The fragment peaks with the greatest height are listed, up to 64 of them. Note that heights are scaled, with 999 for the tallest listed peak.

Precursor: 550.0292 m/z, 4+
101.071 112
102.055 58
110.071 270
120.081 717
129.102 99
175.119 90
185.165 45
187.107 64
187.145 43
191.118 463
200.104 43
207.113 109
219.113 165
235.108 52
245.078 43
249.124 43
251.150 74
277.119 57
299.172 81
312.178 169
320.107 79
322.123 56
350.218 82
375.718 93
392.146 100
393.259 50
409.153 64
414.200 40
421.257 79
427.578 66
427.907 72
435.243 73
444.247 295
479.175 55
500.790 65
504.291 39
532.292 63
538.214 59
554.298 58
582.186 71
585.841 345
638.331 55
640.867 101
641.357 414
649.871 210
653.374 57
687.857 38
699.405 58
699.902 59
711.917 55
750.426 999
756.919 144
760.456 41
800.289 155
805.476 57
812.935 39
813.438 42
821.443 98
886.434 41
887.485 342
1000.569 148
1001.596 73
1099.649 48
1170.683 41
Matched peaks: 175.119 -> y1, 312.178 -> y2, 653.374 -> y5, 750.426 -> y6, 375.718 -> y6(2+), 887.485 -> y7, 444.247 -> y7(2+), 1000.569 -> y8, 500.790 -> y8(2+), 1170.683 -> y10, 585.841 -> y10(2+), 649.871 -> y11(2+), 699.405 -> y12(2+), 756.919 -> y13(2+), 821.443 -> y14(2+), 219.113 -> b2, 322.123 -> b3, 409.153 -> b4, 800.289 -> b7, 435.243 -> y7-H2O(2+), 640.867 -> y11-H2O(2+), 641.357 -> y11-NH3(2+), 538.214 -> b5-H2O, 191.118 -> a2, 200.104 -> int. QA, 207.113 -> int. SF-CO, 235.108 -> int. SF, 245.078 -> int. ED, 249.124 -> int. FE-CO, 251.150 -> int. IH, 277.119 -> int. FE, 299.172 -> int. VQA, 350.218 -> int. VIH, 392.146 -> int. FED, 414.200 -> int. DVQA, 421.257 -> int. AVIH, 479.175 -> int. SFED, 101.071 -> imm(Q), 102.055 -> imm(E), 110.071 -> imm(H), 120.081 -> imm(F), 699.902 -> y12(2+) isotope
Top hit: AFCSFEDVQAVIHPVLEHR [confident, 99%]
Modifications: none
Calculated mass: 2196.0786 Da
Bond coverage: 14 of 18
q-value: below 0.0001
Organism: Akkermansia muciniphila
Observed mass: 2196.088 Da
Order taken from the database: A1-F2, A10-V11, V15-E17

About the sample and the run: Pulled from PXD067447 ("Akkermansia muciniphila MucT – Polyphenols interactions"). The sample under study is from Akkermansia muciniphila ATCC BAA-835. Conditions of this sample: strain: MucT (ATCC BAA-835); material: cells; medium: basal medium; treatment: vehicle control; time: 21 h. Proteolysis: trypsin. The spectra come from Orbitrap Exploris 480, and fragmentation was by HCD.